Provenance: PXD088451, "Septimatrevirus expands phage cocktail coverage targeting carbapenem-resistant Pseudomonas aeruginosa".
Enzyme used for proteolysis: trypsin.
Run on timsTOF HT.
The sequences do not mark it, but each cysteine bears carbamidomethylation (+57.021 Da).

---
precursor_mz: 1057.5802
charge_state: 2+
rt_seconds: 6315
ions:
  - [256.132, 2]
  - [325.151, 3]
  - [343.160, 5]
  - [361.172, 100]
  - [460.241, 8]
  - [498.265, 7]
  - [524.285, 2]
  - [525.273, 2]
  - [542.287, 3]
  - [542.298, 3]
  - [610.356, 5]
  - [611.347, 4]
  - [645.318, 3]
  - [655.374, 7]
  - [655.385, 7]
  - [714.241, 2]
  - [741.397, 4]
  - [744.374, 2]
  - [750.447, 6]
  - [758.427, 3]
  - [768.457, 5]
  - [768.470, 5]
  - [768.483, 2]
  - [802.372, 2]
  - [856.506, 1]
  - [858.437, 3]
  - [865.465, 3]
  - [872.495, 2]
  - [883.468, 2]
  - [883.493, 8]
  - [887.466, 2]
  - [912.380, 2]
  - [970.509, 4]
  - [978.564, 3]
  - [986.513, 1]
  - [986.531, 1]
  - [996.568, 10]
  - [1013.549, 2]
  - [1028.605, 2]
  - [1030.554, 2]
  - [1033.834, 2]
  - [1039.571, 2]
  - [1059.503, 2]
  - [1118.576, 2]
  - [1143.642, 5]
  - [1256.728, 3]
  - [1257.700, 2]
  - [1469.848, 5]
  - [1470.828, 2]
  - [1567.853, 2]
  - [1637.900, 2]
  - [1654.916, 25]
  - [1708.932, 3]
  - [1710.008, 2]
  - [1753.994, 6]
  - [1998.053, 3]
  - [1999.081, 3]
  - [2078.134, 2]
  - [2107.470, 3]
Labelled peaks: 343.16: y4-H2O; 361.17: y4; 460.24: y5; 524.29: b6-H2O; 525.27: b6-NH3; 542.30: b6; 645.32: y7; 655.37: b7; 744.37: y8; 750.45: b8-H2O; 768.46: b8; 858.44: y9; 865.47: b9-H2O; 883.49: b9; 978.56: b10-H2O; 996.57: b10; 1118.58: y11; 1143.64: b11; 1256.73: b12; 1469.85: b14; 1637.90: b16-NH3; 1654.92: b16; 1753.99: b17
Potential peptides:
#1 SAIAQALLDLFLNVNAVPASS (99%)
Modifications: none; Elemental formula: C95H156N24O30; Monoisotopic mass: 2113.1419 Da; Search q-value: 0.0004; Neutral mass: 2113.146 Da; Cleavage: one end was not made by the enzyme